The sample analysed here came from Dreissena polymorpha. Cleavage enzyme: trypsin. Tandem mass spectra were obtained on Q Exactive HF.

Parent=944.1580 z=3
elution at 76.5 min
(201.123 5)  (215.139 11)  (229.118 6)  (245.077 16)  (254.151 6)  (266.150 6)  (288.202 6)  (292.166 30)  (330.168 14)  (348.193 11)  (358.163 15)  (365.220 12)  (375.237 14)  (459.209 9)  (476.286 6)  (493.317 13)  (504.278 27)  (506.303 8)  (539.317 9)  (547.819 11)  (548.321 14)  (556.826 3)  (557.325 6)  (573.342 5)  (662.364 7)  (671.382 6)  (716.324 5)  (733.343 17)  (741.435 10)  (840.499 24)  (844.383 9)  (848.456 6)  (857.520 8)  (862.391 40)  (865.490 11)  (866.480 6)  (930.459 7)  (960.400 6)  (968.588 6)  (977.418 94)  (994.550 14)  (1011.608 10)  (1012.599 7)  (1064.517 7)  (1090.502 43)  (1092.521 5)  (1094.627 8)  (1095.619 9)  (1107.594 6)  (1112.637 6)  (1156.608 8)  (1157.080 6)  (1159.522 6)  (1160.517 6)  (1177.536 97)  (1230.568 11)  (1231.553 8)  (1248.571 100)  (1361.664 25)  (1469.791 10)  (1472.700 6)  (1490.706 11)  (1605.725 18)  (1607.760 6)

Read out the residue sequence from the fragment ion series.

The precursor's neutral mass is 2829.452 Da, given m/z 944.1580 and charge 3+.

y ladder, starting at 19.018 for water plus a proton, read from the C-terminus:
y2 288.202: +269.184 = possibly L/I + R
y3 375.237: +87.035 = S
y4 504.278: +129.041 = E
y6 733.343: +229.065 = possibly D + N
y7 862.391: +129.048 = E
y8 977.418: +115.027 = D
y9 1090.502: +113.084 = L/I
y10 1177.536: +87.034 = S
y11 1248.571: +71.035 = A
y12 1361.664: +113.093 = L/I
y13 1490.706: +129.042 = E
y14 1605.725: +115.019 = D
Gap between the last y ion and the whole peptide (MH+): 1224.73 = a gap, left open

In the b series, reading runs from the N-terminus and begins at a proton (1.007):
b? 348.193: +347.186 = a gap, left open
b? 476.286: +128.093 = K
b? 573.342: +97.056 = P
b? 741.435: +168.093 = possibly A + P
b? 840.499: +99.064 = V
b? 1011.608: +171.109 = K(+43.01)
b? 1112.637: +101.029 = T
b? 1469.791: +357.154 = a gap, left open

Joining the ladders at b 1112.637 and y 1605.725: 113.10 = L/I

These singly charged ions give only part of the sequence: <gap 347.186>KP<gap 168.093>VK[Carbamyl]TLDELASLDE<gap 229.065>ES<gap 269.184>. L is written for L/I.

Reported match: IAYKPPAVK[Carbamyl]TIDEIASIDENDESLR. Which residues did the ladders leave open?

347.186 Da is IAY, whose residues add up to 347.185.
168.093 Da is PA, whose residues add up to 168.090.
229.065 Da is ND, whose residues add up to 229.070.
269.184 Da is LR, whose residues add up to 269.185.
The whole peptide comes to 2829.440 Da, against 2829.452 measured.

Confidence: good
Fragment ions:
288.202  y(2)
375.237  y(3)
504.278  y(4)
733.343  y(6)
862.391  y(7)
977.418  y(8)
1090.502  y(9)
1177.536  y(10)
1248.571  y(11)
1361.664  y(12)
1490.706  y(13)
1605.725  y(14)
348.193  b(3)
476.286  b(4)
573.342  b(5)
741.435  b(7)
840.499  b(8)
1011.608  b(9)
506.303  b(9)^2
1112.637  b(10)
556.826  b(10)^2
1469.791  b(13)
716.324  y(6)-NH3
844.383  y(7)-H2O
960.400  y(8)-NH3
1159.522  y(10)-H2O
1160.517  y(10)-NH3
1230.568  y(11)-H2O
1231.553  y(11)-NH3
1472.700  y(13)-H2O
1094.627  b(10)-H2O
1095.619  b(10)-NH3
547.819  b(10)-H2O^2
548.321  b(10)-NH3^2
662.364  b(12)-NH3^2
201.123  SI internal
215.139  TI internal
229.118  ID internal
245.077  DE internal
266.150  PPA internal
292.166  YK internal
330.168  TID internal
358.163  IDE internal
365.220  PPAV internal
459.209  TIDE internal